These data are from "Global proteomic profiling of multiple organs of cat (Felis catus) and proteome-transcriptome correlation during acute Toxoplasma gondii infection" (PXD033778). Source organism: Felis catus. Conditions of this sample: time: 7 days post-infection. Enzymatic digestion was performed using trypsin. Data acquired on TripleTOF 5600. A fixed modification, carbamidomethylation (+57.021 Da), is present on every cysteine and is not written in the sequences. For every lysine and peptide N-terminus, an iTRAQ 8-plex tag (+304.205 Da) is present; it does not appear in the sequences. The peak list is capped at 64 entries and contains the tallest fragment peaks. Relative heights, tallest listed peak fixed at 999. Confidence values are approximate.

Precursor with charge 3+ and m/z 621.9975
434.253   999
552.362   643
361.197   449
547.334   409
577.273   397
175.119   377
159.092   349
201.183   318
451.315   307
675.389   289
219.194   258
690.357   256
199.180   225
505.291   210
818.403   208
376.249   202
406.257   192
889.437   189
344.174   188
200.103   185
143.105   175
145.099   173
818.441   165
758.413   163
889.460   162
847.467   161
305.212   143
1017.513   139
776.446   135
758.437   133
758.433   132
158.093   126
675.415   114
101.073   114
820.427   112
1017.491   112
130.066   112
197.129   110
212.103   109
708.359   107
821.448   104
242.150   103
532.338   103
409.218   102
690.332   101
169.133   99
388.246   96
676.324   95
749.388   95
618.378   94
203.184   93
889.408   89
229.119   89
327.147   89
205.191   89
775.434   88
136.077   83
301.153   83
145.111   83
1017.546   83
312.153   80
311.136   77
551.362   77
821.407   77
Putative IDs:
* ELQTAQAQLSEWR: confident
PTMs: only the fixed ones | Intensity explained: 48% | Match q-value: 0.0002 | From protein: Myosin heavy chain 14 (MYH14, A0ABI8A7B1) | Taxon: Felis catus | Precursor neutral mass: 1862.971 Da | Order taken from the database: S10-E11
Peak assignments: 434.253 = b_1; 361.197 = y_2; 547.334 = b_2; 577.273 = y_4; 175.119 = y_1; 159.092 = immonium W; 675.389 = b_3; 690.357 = y_5; 818.403 = y_6; 406.257 = a_1; 344.174 = y_2-NH3; 200.103 = internal-AQ; 889.460 = y_7; 847.467 = b_5; 305.212 = intact tag; 1017.513 = y_8; 776.446 = b_4; 758.433 = b_4-H2O; 158.093 = y_1-NH3; 242.150 = internal-LQ; 301.153 = internal-QTA